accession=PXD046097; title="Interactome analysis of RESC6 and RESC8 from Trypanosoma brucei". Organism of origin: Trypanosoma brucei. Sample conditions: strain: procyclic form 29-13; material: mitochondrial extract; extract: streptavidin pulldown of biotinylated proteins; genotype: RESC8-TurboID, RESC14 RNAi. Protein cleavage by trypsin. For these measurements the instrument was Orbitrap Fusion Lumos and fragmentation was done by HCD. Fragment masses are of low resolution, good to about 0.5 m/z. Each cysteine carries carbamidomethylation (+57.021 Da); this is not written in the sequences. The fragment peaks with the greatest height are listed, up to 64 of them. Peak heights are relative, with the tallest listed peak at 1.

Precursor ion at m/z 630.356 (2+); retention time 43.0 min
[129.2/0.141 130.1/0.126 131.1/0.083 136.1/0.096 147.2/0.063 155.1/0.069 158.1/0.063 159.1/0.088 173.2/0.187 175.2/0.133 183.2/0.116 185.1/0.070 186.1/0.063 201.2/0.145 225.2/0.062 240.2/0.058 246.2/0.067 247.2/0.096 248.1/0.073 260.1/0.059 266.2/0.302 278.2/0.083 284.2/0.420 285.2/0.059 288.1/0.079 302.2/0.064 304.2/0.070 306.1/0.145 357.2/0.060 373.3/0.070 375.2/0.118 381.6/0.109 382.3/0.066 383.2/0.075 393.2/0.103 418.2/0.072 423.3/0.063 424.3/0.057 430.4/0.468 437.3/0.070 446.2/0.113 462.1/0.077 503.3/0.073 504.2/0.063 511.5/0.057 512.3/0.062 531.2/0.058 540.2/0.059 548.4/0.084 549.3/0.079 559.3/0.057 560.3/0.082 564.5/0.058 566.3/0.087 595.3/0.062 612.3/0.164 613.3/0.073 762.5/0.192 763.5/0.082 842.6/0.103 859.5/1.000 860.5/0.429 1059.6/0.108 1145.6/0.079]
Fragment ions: 859.5 -> y7, 430.4 -> y7^2, 860.5 -> y7 iso1, 284.2 -> b3-18, 762.5 -> y6, 173.2 -> a2, 201.2 -> b2, 175.2 -> y1, 183.2 -> b2-18, 381.6 -> y6^2, 1059.6 -> y9, 842.6 -> y7-17, 136.1 -> immonium Y, 566.3 -> y4, 763.5 -> y6 iso1, 383.2 -> b4-18, 373.3 -> a4, 437.3 -> y3, 302.2 -> b3, 158.1 -> y1-17, 595.3 -> b6
Sequences that fit: {"VTTVPPVEVYR": "99%"}
Mods: none
Elemental formula: C58H94N14O17
Backbone bonds with an ion: 8 of 10
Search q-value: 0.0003
From protein: Uncharacterized protein (Tb09.160.4750, Q38ET1)
Taxon: Trypanosoma brucei
Order not shown by the fragments: V1-T2, V9-Y10